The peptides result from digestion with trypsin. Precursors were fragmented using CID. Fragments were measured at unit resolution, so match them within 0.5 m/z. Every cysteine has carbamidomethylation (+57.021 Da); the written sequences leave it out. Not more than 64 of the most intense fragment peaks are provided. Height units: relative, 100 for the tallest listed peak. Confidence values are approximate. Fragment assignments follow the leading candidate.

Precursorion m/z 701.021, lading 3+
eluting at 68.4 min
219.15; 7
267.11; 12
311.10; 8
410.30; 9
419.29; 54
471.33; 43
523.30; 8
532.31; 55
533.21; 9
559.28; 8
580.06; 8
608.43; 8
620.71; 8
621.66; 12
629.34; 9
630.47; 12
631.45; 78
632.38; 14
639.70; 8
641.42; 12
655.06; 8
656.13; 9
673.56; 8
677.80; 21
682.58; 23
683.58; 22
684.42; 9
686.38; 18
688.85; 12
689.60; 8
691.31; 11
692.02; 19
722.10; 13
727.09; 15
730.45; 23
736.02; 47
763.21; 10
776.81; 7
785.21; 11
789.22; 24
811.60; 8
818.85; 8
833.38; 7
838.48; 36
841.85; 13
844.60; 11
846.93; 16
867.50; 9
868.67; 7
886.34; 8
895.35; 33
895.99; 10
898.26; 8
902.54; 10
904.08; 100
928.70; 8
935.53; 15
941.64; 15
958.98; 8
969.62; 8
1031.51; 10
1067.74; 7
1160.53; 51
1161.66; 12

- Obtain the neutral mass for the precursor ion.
  The m/z less the proton mass (1.00728), all multiplied by 3, is 2100.041 Da.

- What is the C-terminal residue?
  That is arginine (R).

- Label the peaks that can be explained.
  267.11 a2+, 419.29 y3+, 471.33 y8++, 532.31 y4+, 533.21 y4+ 13C, 629.34 b10++, 631.45 y5+, 632.38 y5+ 13C, 639.70 b16+++, 686.38 b11++, 727.09 b12-H2O++, 730.45 y6+, 736.02 b12++, 789.22 b6+ or y13++, 841.85 b14++, 844.60 y7+, 846.93 y14++, 902.54 b7+, 904.08 y15++, 941.64 y8+, 958.98 b16++, 969.62 y16++, 1031.51 b8+, 1160.53 b9+, 1161.66 b9+ 13C

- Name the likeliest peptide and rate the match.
  YMNDEK[+8.0142]IEEPNVVLPHR[+10.0083]
Estimated confidence: firm, 99%

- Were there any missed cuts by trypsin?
  It has none.